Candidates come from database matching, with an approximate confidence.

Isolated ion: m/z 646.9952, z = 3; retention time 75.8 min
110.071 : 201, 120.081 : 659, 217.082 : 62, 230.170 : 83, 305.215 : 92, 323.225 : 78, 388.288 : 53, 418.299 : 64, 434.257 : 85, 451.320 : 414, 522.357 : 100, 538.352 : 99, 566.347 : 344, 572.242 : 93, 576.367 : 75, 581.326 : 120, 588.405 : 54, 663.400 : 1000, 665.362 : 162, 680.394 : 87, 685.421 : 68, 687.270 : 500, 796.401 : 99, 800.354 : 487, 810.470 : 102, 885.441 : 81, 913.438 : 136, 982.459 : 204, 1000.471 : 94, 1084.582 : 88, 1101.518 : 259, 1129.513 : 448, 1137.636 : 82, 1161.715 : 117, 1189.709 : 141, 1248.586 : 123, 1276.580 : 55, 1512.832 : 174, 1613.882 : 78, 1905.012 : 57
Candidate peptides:
1) DRANDDLLSEFPDK[TMTpro] [99%]
Modifications: a TMTpro tag on K14 | Formula: C77[13C]7H132N20[15N]2O30 | Share of listed intensity explained: 70% | Bond coverage: 9 of 13 | Source protein: Disks large homolog 4 (Dlg4, P31016) | Position in protein: 545-558 | Stretches of unproven order: D1-D5
Labelled peaks: immonium F 120.081, SE internal 217.082, whole tag 305.215, y1 451.320, y2 566.347, b5 572.242, y3 663.400, b6 687.270, b7 800.354, y4 810.470, a8 885.441, b8 913.438, b9-18 982.459, b9 1000.471, a10 1101.518, b10 1129.513, a11 1248.586, b11 1276.580

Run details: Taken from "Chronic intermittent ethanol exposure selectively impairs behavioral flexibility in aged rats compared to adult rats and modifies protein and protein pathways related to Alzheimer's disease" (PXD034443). Taxonomy: Rattus norvegicus. Recorded for this sample: material: hippocampus; time: young adult (8 weeks old at start); tmt mix: ethanol gavage and water gavage rats; fraction: 7. Protein cleavage by trypsin. Recorded on Q Exactive HF.